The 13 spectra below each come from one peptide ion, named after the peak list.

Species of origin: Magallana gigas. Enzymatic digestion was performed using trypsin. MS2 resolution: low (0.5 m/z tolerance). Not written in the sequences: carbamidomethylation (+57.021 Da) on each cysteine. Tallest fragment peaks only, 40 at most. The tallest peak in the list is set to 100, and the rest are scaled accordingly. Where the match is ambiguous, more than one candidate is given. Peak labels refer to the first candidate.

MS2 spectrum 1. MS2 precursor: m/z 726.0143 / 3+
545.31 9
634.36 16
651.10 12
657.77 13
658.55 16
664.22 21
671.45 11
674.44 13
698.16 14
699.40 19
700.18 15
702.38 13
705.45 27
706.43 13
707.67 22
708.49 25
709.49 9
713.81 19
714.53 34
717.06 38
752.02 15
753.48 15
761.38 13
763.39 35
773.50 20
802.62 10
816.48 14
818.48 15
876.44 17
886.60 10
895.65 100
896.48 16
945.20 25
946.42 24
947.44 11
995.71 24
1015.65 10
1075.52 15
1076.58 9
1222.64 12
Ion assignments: 773.50: y7, 753.48: y13^2+, 752.02: b13^2+, 816.48: b14^2+, 674.44: y6, 702.38: b12^2+, 671.45: b6, 1015.65: b18^2+ or b9, 886.60: y8, 545.31: y5
Proposed sequence: IDDVDLDQTDCIVEGEVLK 0.90
Precursor error: -1.9 ppm

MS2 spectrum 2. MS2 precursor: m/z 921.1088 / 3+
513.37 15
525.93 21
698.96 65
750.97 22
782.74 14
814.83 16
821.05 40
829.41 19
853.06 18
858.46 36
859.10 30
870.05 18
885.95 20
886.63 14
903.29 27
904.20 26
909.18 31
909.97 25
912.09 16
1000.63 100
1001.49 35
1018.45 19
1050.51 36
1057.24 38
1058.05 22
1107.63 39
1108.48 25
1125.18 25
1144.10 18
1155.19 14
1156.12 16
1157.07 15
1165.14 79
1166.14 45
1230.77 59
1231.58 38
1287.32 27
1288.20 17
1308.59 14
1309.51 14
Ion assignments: 1000.63: y18^2+, 1165.14: y21^2+, 1230.77: y22^2+, 821.05: y22^3+, 1107.63: y20^2+, 1057.24: y19^2+, 858.46: y23^3+, 1050.51: y10, 1287.32: y23^2+, 1125.18: b20^2+, 750.97: y14^2+, 525.93: y10^2+, 870.05: y16^2+, 1156.12: y21-H2O^2+, 513.37: y5, 1308.59: b24^2+
Proposed sequence: STLMDTLFNTHFDSTPSTHDLPGVK 0.99
Precursor error: -0.7 ppm

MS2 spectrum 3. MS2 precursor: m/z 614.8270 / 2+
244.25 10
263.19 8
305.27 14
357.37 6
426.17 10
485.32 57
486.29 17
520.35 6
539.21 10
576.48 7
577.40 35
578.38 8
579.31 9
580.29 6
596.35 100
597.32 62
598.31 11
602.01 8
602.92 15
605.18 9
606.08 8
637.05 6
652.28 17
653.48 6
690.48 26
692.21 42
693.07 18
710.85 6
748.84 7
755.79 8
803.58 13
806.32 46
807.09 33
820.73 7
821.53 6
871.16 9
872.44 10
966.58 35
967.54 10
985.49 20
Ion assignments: 966.58: y8, 577.40: y5, 690.48: y6, 985.49: b8, 652.28: b5, 803.58: y7, 539.21: b4, 426.17: b3, 244.25: y2, 872.44: b7, 578.38: y5 M+1, 263.19: b2, 357.37: y3, 653.48: b5 M+1, 520.35: y4
Proposed sequence: MMYLLGYIPK 0.99
Precursor error: -0.1 ppm

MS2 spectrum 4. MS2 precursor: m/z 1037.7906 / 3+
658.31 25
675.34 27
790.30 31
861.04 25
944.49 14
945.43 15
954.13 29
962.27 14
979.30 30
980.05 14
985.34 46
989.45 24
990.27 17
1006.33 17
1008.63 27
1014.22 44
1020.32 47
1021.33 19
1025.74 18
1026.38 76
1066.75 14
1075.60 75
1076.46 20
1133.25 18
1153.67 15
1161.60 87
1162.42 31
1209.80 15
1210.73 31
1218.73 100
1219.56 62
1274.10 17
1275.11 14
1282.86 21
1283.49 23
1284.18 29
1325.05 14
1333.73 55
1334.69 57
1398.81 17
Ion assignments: 1218.73: y23^2+, 1161.60: y22^2+ or b23^2+, 1075.60: y20^2+, 1333.73: y25^2+, 985.34: y28^3+, 1014.22: y29^3+, 790.30: y7 or b8, 954.13: y17^2+, 675.34: y6, 861.04: y15^2+, 658.31: y6-NH3 or b7-H2O, 1282.86: y24^2+ or b25^2+, 1133.25: y21^2+, 1006.33: y9, 1274.10: b25-H2O^2+ or y24-H2O^2+, 962.27: b10
Proposed sequence: ASGTETENGDATAGENKTENKTDDQQGQSK 0.90
Precursor error: -0.3 ppm

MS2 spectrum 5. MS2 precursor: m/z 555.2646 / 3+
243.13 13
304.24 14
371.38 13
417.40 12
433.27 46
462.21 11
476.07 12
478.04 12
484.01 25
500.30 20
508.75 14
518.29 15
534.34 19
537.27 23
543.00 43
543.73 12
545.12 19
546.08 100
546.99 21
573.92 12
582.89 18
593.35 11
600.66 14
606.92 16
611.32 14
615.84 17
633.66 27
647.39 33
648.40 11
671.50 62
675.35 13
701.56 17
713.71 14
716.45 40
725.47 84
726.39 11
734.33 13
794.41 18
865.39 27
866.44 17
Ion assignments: 725.47: y13^2+, 716.45: y6, 647.39: b12^2+, 500.30: y4, 582.89: b11^2+, 518.29: b10^2+, 611.32: y5-H2O, 734.33: b7, 371.38: y3, 573.92: b11-H2O^2+, 417.40: b8^2+
Proposed sequence: DVPDHAVVDSEEPVR 0.90
Precursor error: -7.8 ppm

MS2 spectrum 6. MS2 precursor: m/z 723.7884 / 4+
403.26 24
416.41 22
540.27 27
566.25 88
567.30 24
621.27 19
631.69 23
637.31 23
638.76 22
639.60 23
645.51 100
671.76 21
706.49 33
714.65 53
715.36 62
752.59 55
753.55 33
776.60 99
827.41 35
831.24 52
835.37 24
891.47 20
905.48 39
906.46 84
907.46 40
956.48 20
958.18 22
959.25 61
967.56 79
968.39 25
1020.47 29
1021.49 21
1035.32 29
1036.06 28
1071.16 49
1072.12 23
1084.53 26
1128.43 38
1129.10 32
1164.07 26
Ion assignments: 645.51: y16^3+, 776.60: b20^3+, 566.25: y4, 967.56: y16^2+, 715.36: y12^2+, 959.25: b8, 752.59: y6 or b19^3+, 831.24: b7, 1071.16: b18^2+, 1128.43: b19^2+, 1035.32: b17^2+, 1164.07: b20^2+, 403.26: y3, 567.30: y4 M+1, 637.31: y5, 416.41: b7^2+, 671.76: b16^3+
Proposed sequence: HGYDQDDQPYDERYDDGADAYNNR 0.99
Precursor error: -1.6 ppm

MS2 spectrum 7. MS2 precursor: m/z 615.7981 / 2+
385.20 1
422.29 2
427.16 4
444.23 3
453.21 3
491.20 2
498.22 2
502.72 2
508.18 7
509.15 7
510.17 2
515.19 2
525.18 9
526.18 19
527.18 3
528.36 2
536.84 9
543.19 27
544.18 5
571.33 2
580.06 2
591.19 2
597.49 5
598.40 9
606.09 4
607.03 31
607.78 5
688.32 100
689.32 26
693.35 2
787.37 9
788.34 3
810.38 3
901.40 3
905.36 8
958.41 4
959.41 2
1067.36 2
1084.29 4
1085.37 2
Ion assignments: 688.32: y6, 607.03: precursor-H2O^2+, 543.19: b6, 689.32: y6 M+1, 526.18: b6-NH3, 787.37: y7, 525.18: b6-H2O, 536.84: y10^2+, 544.18: b6 M+1, 427.16: b5-NH3, 958.41: y9, 1084.29: b11, 444.23: b5, 901.40: y8, 527.18: b6-NH3 M+1, 788.34: y7 M+1, 1085.37: b11 M+1, 1067.36: b11-NH3, 959.41: y9 M+1, 591.19: y5
Proposed sequence: ASNGNVPCNAVK 0.99
Precursor error: -0.5 ppm

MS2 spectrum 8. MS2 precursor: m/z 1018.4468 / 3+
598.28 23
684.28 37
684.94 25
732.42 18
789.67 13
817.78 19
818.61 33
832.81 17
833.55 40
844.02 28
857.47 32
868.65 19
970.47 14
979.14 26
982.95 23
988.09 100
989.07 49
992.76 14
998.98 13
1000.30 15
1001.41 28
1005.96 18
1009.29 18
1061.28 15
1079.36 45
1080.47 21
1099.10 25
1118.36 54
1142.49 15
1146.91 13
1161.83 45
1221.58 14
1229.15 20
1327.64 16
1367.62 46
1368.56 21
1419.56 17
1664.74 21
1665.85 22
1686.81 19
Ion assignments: 988.09: y18^2+, 1118.36: y20^2+, 1367.62: y12, 1079.36: b10, 1161.83: y21^2+, 684.28: y12^2+, 857.47: y7, 844.02: b16^2+, 1099.10: b21^2+, 598.28: y5, 1368.56: y12 M+1, 1080.47: b10 M+1, 1686.81: b16, 817.78: y15^2+, 732.42: b7, 1419.56: b13, 970.47: y8, 789.67: y14^2+
Proposed sequence: VSEGAQCSPYPNEGPLPDGQICVSGFCK 0.90
Precursor error: -5.9 ppm

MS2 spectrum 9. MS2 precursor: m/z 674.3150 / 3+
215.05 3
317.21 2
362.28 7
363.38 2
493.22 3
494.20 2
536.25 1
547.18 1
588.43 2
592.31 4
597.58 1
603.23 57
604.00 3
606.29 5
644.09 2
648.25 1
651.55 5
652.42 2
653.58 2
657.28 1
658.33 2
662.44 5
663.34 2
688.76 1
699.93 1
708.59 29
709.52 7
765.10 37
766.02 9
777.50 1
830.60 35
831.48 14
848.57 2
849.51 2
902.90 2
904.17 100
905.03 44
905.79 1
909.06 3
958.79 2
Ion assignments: 904.17: y14^2+, 603.23: y14^3+, 765.10: y12^2+, 830.60: y13^2+, 708.59: y11^2+, 362.28: b3, 651.55: y10^2+, 606.29: b5, 215.05: b2, 493.22: b4, 363.38: b3 M+1
Proposed sequence: DVFMLNDDELYESFKR 0.90
Precursor error: -0.8 ppm

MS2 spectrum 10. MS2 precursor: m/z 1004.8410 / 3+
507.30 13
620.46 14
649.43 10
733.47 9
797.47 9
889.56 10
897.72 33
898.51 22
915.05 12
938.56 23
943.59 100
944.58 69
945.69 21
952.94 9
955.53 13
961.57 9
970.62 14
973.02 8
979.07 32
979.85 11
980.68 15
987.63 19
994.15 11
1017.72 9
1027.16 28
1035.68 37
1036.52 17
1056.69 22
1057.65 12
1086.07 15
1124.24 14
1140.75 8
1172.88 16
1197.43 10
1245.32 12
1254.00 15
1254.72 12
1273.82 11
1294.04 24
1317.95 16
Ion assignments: 943.59: y8, 944.58: y8 M+1, 1035.68: b17^2+, 979.07: b16^2+, 1056.69: y9, 1317.95: b22^2+, 980.68: y16^2+, 1254.00: b21^2+, 620.46: y5, 507.30: y4, 915.05: b15^2+, 1057.65: y9 M+1, 1197.43: b20^2+, 733.47: y6, 797.47: b7, 1140.75: b19^2+
Proposed sequence: TSEHQLTQQCQIMNEQLPLLIQGFR 0.90
Precursor error: +1.8 ppm

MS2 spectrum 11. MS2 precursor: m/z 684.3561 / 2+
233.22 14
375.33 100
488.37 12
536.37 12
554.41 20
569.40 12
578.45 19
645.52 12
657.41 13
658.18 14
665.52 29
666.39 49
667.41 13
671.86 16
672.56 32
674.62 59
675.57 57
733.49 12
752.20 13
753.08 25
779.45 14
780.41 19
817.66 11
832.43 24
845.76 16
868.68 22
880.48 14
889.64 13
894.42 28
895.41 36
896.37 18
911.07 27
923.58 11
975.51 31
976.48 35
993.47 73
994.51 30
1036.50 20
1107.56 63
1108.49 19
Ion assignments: 375.33: y3, 993.47: b9, 1107.56: y10, 976.48: b9-NH3, 975.51: b9-H2O, 994.51: b9 M+1, 832.43: y7, 554.41: y10^2+, 1036.50: y9, 1108.49: y10 M+1, 779.45: b7, 880.48: b8, 233.22: a2, 488.37: y4, 536.37: b5
Proposed sequence: FIAGFENTIPMK 0.99
Precursor error: +1.6 ppm

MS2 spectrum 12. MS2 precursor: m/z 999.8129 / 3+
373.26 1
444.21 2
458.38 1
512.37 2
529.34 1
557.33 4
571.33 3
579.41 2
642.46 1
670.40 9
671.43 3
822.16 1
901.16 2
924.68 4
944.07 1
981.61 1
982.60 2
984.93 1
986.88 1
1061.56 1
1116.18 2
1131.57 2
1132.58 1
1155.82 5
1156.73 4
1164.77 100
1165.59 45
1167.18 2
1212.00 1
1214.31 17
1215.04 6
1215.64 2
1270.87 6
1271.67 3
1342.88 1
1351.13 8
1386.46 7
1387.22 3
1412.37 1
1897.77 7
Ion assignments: 1164.77: y20^2+, 1214.31: y21^2+, 670.40: b6, 1386.46: y24^2+, 1270.87: y22^2+, 571.33: b5, 671.43: b6 M+1, 1116.18: y19^2+, 1061.56: y9
Proposed sequence: LIACLVPTQDEDVHCNAAQSLCDIVR 0.90
Precursor error: +0.5 ppm

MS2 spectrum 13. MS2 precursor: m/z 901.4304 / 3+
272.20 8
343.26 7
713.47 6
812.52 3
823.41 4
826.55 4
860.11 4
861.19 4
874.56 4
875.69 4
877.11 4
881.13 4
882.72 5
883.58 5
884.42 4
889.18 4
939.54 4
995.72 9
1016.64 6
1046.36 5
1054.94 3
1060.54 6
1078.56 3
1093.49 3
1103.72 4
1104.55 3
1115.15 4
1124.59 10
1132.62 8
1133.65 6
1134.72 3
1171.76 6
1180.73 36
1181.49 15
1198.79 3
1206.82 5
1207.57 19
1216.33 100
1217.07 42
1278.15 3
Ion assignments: 1216.33: b20^2+, 1180.73: b19^2+, 995.72: b16^2+, 272.20: y2, 343.26: y3, 1171.76: b19-H2O^2+, 939.54: y8, 1115.15: b18-H2O^2+, 826.55: y7
Proposed sequence: NFQEDIKDSEAYCYLLEQIAPR 0.90
Precursor error: -0.0 ppm